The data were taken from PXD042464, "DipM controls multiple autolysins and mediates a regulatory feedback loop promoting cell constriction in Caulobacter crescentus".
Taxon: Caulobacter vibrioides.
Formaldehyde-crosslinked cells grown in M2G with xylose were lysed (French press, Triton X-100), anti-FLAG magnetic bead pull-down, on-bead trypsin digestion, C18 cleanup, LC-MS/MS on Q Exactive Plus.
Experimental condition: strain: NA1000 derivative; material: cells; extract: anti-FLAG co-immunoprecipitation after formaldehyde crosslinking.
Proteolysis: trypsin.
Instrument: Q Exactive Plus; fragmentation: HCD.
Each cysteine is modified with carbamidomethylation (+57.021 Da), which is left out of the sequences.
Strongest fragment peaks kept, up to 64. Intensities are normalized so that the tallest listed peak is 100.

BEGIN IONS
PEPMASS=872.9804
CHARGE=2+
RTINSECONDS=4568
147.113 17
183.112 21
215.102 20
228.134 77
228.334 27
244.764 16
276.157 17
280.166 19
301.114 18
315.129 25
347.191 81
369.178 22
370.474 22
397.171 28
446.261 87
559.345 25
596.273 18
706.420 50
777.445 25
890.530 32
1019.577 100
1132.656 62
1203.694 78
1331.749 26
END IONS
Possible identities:
1) LNGEQALELAFLVAEK, confident, 99%
PTMs: none
Chemical formula: C79H129N19O25
Mass error: +3.2 ppm
Intensity explained: 84%
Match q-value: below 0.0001
From protein: Phospho-2-dehydro-3-deoxyheptonate aldolase (CCNA_02385, A0A0H3CBY3)
Protein positions: 430-445
Neutral mass: 1743.946 Da
Annotated peaks: y1 147.11, b2 228.13, y2 276.16, int NGE 301.11, int GEQ 315.13, y3 347.19, b4-NH3 397.17, y4 446.26, y5 559.35, b6-NH3 596.27, y6 706.42, y7 777.45, y8 890.53, y9 1019.58, y10 1132.66, y11 1203.69, y12 1331.75